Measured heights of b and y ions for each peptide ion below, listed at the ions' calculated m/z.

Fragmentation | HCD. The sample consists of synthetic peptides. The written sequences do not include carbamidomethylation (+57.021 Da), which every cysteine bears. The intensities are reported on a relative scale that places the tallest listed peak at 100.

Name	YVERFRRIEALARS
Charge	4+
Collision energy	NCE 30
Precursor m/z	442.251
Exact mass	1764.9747
# Product m/z|RelativeIntensity|assignment
263.139|25|b2
333.188|50|y3
417.232|50|b9 3+
446.272|25|y4
458.941|50|y11 3+
501.955|50|y12 3+
502.284|75|b12 3+
517.309|50|y5
534.978|100|y13 3+

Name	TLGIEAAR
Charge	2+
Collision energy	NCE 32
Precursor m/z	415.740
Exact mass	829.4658
# Product m/z|RelativeIntensity|assignment
175.119|6|y1
215.139|12|b2
272.160|6|b3
317.193|10|y3
446.236|16|y4
559.320|6|y5
616.341|100|y6
729.425|4|y7

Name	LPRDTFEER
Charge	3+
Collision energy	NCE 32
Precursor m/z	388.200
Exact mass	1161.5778
# Product m/z|RelativeIntensity|assignment
175.119|27|y1
304.162|28|y2
433.204|15|y3
476.728|6|y7 2+
482.272|2|b4
525.254|100|y8 2+
580.273|5|y4
583.320|4|b5
681.320|6|y5
796.347|8|y6

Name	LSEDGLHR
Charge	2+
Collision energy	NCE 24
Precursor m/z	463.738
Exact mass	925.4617
# Product m/z|RelativeIntensity|assignment
175.119|28|y1
201.123|51|b2
312.178|15|y2
363.680|28|y6 2+
407.196|100|y7 2+
425.262|6|y3
445.193|13|b4
482.283|37|y4
597.310|56|y5
726.353|93|y6
752.357|11|b7
813.385|98|y7

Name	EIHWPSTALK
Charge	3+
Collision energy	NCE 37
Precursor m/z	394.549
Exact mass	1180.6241
# Product m/z|RelativeIntensity|assignment
147.113|100|y1
260.197|60|y2
331.234|33|y3
380.193|33|b3
432.282|30|y4
519.314|16|y5
616.366|7|y6

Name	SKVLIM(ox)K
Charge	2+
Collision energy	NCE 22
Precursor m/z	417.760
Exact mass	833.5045
# Product m/z|RelativeIntensity|assignment
147.113|7|y1
216.134|54|b2
294.148|13|y2
315.203|17|b3
344.707|1|b6 2+
374.243|14|y6 2+
407.232|16|y3
428.287|7|b4
520.316|41|y4
541.371|5|b5
619.385|100|y5
688.406|4|b6